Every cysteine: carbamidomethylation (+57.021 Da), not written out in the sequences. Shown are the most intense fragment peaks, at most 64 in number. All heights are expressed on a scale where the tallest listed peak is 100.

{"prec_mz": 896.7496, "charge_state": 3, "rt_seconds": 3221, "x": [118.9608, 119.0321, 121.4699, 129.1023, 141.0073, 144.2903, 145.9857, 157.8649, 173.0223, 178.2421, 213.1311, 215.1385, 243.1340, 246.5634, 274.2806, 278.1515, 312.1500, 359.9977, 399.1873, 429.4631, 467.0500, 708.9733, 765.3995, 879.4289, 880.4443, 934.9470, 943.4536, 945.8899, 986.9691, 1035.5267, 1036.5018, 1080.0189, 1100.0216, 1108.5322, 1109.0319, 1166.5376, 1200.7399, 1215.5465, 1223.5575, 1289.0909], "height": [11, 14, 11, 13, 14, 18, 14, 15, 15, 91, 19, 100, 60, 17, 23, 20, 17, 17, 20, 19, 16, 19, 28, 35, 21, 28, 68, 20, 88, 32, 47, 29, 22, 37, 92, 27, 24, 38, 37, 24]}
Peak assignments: 278.1515 [y2]; 765.3995 [y6]; 879.4289 [y7]; 1035.5267 [y9]; 943.4536 [y17 2+]; 986.9691 [y18 2+]; 1036.5018 [y19 2+]; 1080.0189 [y20 2+]; 1108.5322 [y21 2+]; 1223.5575 [y23 2+]; 243.1340 [b2]; 129.1023 [y1-H2O]; 934.9470 [y17-NH3 2+]; 1100.0216 [y21-NH3 2+]; 215.1385 [a2]; 1109.0319 [y21 2+ isotope]
Rank 1: IEDDGSVSPVSDISTLGVNPNYLMK plus a calcium ion in place of two protons (+37.947 Da), site not determined
Match confidence: uncertain, 40%
Competing matches: nothing close

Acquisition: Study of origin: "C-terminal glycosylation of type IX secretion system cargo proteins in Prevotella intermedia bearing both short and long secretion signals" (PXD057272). The sample was prepared from Prevotella intermedia ATCC 25611 = DSM 20706. The sample: strain: ATCC 25611; medium: brain-heart infusion and tryptic soy broth with hemin, vitamin K and cysteine; time: 24 h growth. Digest: trypsin. Acquisition details: instrument Orbitrap Fusion Lumos, fragmentation HCD.